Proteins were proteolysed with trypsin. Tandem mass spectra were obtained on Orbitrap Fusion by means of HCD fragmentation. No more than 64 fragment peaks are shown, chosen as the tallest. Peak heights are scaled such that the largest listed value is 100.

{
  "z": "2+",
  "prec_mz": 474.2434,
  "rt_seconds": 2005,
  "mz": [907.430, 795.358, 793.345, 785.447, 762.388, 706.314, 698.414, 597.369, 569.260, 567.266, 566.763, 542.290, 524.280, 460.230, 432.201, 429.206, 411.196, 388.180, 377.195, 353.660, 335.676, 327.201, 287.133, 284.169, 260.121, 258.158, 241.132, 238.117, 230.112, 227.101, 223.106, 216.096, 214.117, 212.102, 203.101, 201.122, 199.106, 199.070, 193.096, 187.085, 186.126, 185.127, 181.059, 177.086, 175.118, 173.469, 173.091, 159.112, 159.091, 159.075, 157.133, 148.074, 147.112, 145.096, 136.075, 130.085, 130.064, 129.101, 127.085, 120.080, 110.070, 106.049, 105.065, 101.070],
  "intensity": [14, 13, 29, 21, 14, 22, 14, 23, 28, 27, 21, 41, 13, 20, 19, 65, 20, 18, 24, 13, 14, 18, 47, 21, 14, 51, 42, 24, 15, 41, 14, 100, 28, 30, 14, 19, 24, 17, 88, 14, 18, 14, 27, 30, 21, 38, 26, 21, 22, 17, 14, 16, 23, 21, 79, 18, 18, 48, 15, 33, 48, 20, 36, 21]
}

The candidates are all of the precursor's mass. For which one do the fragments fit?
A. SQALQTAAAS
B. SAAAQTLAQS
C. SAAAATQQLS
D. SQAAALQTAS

The answer is SQAAALQTAS, option D. b and y ion matches: 4 for A, 4 for B, 3 for C and 6 for D.

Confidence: almost certain
Peak identities: 106.05: y1 | 177.09: y2 | 216.10: b2 | 287.13: b3 | 429.21: b5 | 542.29: b6 | 159.08: y2-18 | 260.12: y3-18 | 388.18: y4-18 | 199.07: b2-17 | 411.20: b5-18 | 524.28: b6-18 | 214.12: AAA internal | 327.20: AAAL internal | 101.07: immonium Q